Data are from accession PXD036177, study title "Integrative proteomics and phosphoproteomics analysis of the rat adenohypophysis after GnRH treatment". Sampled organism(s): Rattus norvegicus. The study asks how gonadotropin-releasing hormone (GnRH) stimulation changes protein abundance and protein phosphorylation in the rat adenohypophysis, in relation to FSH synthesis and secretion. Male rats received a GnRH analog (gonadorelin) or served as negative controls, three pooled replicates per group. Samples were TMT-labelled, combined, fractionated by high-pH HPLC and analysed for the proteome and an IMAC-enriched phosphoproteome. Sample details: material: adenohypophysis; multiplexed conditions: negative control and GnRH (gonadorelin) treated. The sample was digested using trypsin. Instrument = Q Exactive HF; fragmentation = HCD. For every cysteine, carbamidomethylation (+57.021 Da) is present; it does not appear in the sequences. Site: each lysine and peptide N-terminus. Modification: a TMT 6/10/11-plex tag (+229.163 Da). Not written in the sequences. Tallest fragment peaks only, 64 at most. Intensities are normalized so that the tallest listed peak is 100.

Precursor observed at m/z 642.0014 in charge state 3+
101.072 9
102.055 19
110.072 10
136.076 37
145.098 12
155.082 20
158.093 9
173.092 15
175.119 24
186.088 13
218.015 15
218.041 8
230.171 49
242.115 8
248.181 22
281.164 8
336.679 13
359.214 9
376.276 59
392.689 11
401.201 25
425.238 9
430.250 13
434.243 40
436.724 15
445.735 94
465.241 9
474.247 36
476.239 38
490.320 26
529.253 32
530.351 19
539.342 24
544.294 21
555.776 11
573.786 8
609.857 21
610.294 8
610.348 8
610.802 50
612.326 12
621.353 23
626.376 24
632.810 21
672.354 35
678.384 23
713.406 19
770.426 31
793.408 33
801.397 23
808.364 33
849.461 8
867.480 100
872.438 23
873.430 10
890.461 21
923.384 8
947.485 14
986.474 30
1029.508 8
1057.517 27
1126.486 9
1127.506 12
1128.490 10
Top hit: EANQEANAPGSSYK
Confidence: confident, 99%
Formula: C76[13C]8H132N20[15N]2O29
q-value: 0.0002
Species: Rattus norvegicus
Residues the ladder does not order: none
Fragment assignments:
101.072 9 immonium Q
102.055 19 immonium E
110.072 10 ?
136.076 37 immonium Y
145.098 12 ?
155.082 20 ?
158.093 9 ?
173.092 15 ?
175.119 24 ?
186.088 13 ?
218.015 15 ?
218.041 8 ?
230.171 49 cleaved tag
242.115 8 internal PGS
248.181 22 ?
281.164 8 ?
336.679 13 ?
359.214 9 b1
376.276 59 y1
392.689 11 ?
401.201 25 ?
425.238 9 y6-H2O++
430.250 13 b2
434.243 40 y6++
436.724 15 ?
445.735 94 ?
465.241 9 ?
474.247 36 ?
476.239 38 ?
490.320 26 ?
529.253 32 ?
530.351 19 ?
539.342 24 y2
544.294 21 b3
555.776 11 ?
573.786 8 ?
609.857 21 ?
610.294 8 ?
610.348 8 ?
610.802 50 ?
612.326 12 ?
621.353 23 ?
626.376 24 y3
632.810 21 ?
672.354 35 b4
678.384 23 ?
713.406 19 y4
770.426 31 y5
793.408 33 ?
801.397 23 b5
808.364 33 ?
849.461 8 y6-H2O
867.480 100 y6
872.438 23 b6
873.430 10 ?
890.461 21 ?
923.384 8 ?
947.485 14 ?
986.474 30 b7
1029.508 8 ?
1057.517 27 b8
1126.486 9 ?
1127.506 12 ?
1128.490 10 ?